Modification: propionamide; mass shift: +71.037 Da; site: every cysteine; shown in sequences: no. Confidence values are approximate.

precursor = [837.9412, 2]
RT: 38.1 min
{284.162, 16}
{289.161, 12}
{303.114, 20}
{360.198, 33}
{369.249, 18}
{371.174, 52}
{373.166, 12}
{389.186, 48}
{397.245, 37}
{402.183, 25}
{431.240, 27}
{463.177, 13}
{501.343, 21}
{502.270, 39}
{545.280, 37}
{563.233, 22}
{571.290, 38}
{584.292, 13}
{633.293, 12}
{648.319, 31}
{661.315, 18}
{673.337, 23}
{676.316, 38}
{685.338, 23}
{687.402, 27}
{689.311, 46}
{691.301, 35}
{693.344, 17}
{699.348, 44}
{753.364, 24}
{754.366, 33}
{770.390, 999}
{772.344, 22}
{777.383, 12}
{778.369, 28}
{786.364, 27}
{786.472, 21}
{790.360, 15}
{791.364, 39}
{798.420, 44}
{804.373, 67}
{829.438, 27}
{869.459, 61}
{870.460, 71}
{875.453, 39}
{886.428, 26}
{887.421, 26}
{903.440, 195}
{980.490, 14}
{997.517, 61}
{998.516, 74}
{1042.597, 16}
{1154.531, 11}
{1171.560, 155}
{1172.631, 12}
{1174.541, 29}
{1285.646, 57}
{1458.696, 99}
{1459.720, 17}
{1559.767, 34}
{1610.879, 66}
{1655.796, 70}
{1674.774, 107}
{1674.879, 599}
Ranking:
1) LM(ox)DKEQQVADLQLK, probable, 90%
Modified residues: oxidation on M2 | From protein: Early endosome antigen 1 (EEA1, Q15075) | Taxon: Homo sapiens | Residues the ladder does not order: L1-E5, A9-D10, L11-K14
Annotated peaks: 501.34 is y4, 687.40 is y6, 786.47 is y7, 1042.60 is y9, 633.29 is b5, 1174.54 is b10, 699.35 is b12-H2O++, 829.44 is p-NH3++, 1674.88 is p

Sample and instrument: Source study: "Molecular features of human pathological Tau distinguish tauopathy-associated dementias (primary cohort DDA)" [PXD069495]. The sample is from Homo sapiens. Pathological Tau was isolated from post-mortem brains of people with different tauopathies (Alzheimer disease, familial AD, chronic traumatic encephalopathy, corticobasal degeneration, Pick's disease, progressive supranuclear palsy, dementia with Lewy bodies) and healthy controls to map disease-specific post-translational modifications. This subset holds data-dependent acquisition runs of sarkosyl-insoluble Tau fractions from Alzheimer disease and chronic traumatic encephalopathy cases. Recorded for this sample: material: cerebral cortex; clinical group: chronic traumatic encephalopathy; extract: sarkosyl-insoluble fraction. Proteolysis was carried out with trypsin. What were the spectra measured on? timsTOF Pro.